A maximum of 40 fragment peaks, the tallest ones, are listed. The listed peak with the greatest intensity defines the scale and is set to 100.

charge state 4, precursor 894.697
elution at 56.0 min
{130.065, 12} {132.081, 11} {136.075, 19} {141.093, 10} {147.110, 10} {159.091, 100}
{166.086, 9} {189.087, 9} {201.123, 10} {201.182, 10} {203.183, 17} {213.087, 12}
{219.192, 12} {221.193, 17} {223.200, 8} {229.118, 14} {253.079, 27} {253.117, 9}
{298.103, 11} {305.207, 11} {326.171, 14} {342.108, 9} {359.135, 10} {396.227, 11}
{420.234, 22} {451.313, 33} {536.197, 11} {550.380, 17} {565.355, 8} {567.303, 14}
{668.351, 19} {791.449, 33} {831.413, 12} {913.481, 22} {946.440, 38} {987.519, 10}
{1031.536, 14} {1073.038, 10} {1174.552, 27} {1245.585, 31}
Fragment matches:
159.091  W immonium
946.440  b5
451.313  y1
1245.585  b8
1174.552  b7
420.234  b1
913.481  y13(2+)
136.075  Y immonium
668.351  b3
550.380  y2
567.303  b2
1031.536  y6
326.171  internal-PDL
229.118  internal-DL
213.087  internal-PD
831.413  b4
1073.038  y16(2+)
201.123  internal-DL-28
359.135  internal-WGD
Best match: [+304.2054]-DFTYDLDAWGDFPDLVQELHNDDVK[+304.2054]
How sure: very strong
Molecular formula: C148[13C]14H235N37[15N]2O52
Theoretical neutral mass: 3574.7354 Da
Cleavages seen: 12 of 24
Source protein: Alpha glucosidase (C7M84_014136, A0A423SUA5)
Organism: Penaeus vannamei
Measured neutral mass: 3574.759 Da
Residues the ladder does not order: L6-D7, G10-F12, P13-L19, H20-D23

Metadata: Organism: Penaeus vannamei. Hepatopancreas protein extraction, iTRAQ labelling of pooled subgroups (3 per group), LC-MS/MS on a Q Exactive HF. Recorded for this sample: material: hepatopancreas; treatment: white spot syndrome virus infection; time: 12 h post infection. Digestion of the proteins employed trypsin. Tandem mass spectra were obtained on Q Exactive HF.